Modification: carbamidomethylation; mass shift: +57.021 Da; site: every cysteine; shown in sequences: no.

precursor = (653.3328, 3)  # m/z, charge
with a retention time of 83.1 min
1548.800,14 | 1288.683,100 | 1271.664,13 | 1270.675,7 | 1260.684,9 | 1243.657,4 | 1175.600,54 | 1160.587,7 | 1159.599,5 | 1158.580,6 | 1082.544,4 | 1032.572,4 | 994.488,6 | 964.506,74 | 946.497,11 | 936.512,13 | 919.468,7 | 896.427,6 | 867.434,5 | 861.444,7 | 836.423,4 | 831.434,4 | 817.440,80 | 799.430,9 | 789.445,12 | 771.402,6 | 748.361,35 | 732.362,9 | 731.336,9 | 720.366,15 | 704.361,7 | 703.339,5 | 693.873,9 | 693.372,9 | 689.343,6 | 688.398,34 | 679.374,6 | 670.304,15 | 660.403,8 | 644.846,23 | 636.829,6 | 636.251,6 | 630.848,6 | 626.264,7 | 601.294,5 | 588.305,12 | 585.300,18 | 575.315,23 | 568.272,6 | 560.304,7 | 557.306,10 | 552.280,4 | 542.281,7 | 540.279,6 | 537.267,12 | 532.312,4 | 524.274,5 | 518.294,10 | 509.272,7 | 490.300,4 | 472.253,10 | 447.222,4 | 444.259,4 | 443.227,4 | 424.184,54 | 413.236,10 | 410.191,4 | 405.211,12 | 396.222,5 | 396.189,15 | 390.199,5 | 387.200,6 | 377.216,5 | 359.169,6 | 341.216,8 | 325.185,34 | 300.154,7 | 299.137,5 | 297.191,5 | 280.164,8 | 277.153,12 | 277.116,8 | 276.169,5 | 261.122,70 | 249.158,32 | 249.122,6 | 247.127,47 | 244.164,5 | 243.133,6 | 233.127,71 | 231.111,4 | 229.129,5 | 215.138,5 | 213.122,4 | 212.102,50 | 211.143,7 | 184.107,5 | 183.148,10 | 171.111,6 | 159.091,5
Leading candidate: KFELGLEFPNLPYYID (firm, 99%)
Mods: none
Elemental formula: C96H136N18O26
Mass error: -5.5 ppm
From protein: Glutathione S-transferase class-mu 26 kDa isozyme (P08515)
Protein positions: 45-60
Order taken from the database: K1-F2, P9-N10, I15-D16
Peak labels: b11 = 1288.683; b7 = 817.440; b8 = 964.506; PY-CO internal = 233.127; PY internal = 261.122; PYY internal = 424.184; b10 = 1175.600; PN internal = 212.102; y2 = 247.127; PNLPYY internal = 748.361; b6 = 688.398; PNL internal = 325.185; YI-CO internal = 249.158; b11++ = 644.846; b5 = 575.315; PNLPY internal = 585.300; y5 = 670.304; b13 = 1548.800; a8 = 936.512; b11-NH3 = 1271.664; a7 = 789.445; b10++ = 588.305; LPYY internal = 537.267; b3 = 405.211; YI internal = 277.153; b8-H2O = 946.497; FPNL internal = 472.253; b4 = 518.294; LP-CO internal = 183.148; b5-H2O = 557.306; ELGL internal = 413.236; b7-H2O = 799.430; a11 = 1260.684; b12++ M+1 = 693.873; b12++ = 693.372; FE internal = 277.116; a6 = 660.403; b11-H2O = 1270.675; LP internal = 211.143; ELG internal = 300.154; FPN internal = 359.169; y8 = 994.488; b3-H2O = 387.200; FE-CO internal = 249.122; LG internal = 171.111; EL internal = 243.133; b10-NH3 = 1158.580; FEL internal = 390.199; EL-CO internal = 215.138; a3 = 377.216; PN-CO internal = 184.107; b2 = 276.169; y3 = 410.191; FELG internal = 447.222; a4 = 490.300

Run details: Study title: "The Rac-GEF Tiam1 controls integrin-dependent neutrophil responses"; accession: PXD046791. Organism(s): Mus musculus. The sample: material: neutrophils; treatment: fMLP; bait GST-Rac1-G15A; extract: GST-Rac1-G15A pull-down, high-pH reversed-phase fractions. Proteolytic enzyme: trypsin. Measured on Orbitrap Fusion Lumos (HCD).